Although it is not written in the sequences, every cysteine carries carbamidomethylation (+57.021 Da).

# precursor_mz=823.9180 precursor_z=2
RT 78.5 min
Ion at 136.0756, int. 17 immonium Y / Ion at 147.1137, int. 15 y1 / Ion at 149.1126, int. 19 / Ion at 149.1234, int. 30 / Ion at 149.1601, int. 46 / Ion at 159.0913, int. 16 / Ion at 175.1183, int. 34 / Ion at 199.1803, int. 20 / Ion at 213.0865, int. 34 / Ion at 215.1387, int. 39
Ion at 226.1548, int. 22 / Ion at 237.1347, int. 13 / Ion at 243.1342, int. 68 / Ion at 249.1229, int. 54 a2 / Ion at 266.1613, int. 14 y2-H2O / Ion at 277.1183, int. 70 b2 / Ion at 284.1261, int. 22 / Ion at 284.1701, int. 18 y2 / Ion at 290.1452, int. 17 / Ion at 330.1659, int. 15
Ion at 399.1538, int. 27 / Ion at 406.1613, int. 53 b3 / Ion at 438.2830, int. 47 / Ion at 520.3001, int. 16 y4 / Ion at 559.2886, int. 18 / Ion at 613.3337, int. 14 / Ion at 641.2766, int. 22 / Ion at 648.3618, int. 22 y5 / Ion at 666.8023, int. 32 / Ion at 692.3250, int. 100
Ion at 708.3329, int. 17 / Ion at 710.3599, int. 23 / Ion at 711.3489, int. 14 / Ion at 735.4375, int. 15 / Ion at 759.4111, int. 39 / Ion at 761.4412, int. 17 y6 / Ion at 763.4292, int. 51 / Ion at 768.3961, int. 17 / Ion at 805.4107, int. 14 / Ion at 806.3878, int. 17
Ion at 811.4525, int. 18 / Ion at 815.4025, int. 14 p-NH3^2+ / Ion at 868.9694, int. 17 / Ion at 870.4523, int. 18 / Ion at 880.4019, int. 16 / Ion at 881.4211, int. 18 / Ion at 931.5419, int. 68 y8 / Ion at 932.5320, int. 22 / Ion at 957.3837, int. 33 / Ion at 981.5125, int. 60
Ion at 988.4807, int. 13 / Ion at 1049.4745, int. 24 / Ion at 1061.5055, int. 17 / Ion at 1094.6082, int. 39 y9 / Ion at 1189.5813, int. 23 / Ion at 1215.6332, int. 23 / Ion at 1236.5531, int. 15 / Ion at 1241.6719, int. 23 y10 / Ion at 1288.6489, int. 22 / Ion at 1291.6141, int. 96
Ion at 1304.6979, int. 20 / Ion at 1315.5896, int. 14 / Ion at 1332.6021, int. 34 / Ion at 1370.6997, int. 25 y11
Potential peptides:
1. FEEFYGLLQHVHK (prob. 0.99)
Modified residues: none; Mass error: -2.3 ppm; Intensity explained: 25%; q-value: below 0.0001; Protein match: Partitioning defective 6 homolog beta (PARD6B, Q9BYG5); Residues: 40-52; Observed mass: 1645.821 Da; Order taken from the database: F1-E2, G6-L7, H10-V11

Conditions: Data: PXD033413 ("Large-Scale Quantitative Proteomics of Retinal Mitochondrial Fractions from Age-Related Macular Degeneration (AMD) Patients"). The sample comes from Homo sapiens. Sample conditions: material: retinal pigment epithelium, organelle-enriched fraction; clinical group: early AMD (Minnesota Grading System stage 2). Cleavage enzyme: trypsin. Spectra were acquired on Orbitrap Fusion Lumos.